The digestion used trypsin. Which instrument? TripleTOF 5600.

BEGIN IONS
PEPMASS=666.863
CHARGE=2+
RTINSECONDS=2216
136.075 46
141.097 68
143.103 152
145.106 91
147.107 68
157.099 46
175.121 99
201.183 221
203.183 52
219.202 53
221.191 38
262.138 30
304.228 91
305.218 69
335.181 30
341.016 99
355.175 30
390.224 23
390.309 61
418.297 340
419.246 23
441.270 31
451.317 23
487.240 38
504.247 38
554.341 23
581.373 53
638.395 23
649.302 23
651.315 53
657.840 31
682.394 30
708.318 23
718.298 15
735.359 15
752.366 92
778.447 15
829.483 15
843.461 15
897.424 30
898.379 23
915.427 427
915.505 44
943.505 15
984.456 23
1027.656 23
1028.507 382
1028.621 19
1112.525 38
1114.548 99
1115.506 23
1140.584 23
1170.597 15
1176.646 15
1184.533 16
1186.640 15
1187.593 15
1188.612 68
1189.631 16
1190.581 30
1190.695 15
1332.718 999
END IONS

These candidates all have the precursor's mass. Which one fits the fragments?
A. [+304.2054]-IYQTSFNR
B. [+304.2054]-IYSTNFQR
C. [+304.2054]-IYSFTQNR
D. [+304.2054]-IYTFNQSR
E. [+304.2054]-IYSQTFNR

Selected: D, [+304.2054]-IYTFNQSR. Matched fragment ions of the b and y series: 5 for A, 4 for B, 4 for C, 9 for D and 4 for E.

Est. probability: 0.99
Annotation:
175.121,y1+
504.247,y4+
651.315,y5+
752.366,y6+
915.427,y7+
418.297,b1+
682.394,b3+
829.483,b4+
943.505,b5+
897.424,y7-H2O+
1140.584,b7-H2O+
390.309,a1+
1332.718,p+
136.075,imm(Y)